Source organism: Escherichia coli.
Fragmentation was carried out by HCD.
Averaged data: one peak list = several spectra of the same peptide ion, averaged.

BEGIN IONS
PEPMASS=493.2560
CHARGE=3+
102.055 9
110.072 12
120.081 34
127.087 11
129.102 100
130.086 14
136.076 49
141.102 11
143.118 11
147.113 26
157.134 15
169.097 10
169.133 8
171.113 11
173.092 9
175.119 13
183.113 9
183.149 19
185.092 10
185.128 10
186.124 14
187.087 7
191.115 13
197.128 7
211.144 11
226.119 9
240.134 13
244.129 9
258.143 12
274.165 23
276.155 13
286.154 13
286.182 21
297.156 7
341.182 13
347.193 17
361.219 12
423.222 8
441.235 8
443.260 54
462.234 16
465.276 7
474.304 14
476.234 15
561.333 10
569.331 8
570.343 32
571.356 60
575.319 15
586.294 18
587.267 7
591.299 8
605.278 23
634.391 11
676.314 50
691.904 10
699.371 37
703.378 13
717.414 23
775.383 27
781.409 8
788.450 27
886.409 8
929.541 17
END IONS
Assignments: 147.113 y1, 276.155 y2, 347.193 y3, 476.234 y4, 605.278 y5, 676.314 y6, 775.383 y7, 186.124 b2, 462.234 b4, 575.319 b5, 703.378 b6, 129.102 y1-H2O, 130.086 y1-NH3, 258.143 y2-H2O, 587.267 y5-H2O, 886.409 y8-NH3, 169.097 b2-NH3, 297.156 b3-H2O, 102.055 immonium E, 120.081 immonium F
Best match: GKEFIQVAEEAEK
Probability: 99%
Modifications: none
Monoisotopic mass: 1476.7460 Da
Share of listed intensity explained: 38%
Bond coverage: 10 of 12
Species: Escherichia coli
Order not fixed by the main ion series: G1-K2, E3-F4